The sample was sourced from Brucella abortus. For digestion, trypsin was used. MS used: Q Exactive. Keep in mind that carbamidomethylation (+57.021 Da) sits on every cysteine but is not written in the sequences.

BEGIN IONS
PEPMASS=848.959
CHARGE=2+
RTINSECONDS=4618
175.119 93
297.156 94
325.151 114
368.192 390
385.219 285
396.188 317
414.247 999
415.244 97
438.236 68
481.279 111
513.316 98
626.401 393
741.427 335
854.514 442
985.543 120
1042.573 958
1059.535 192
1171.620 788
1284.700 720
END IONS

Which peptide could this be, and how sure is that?
1) AGNGLLEGMLDLVPAAR - 99%

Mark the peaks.
y4 = 414.25 | y10 = 1042.57 | y11 = 1171.62 | y12 = 1284.70 | y8 = 854.51 | y6 = 626.40 | y7 = 741.43 | b5-NH3 = 396.19 | y9 = 985.54 | y5 = 513.32 | y1 = 175.12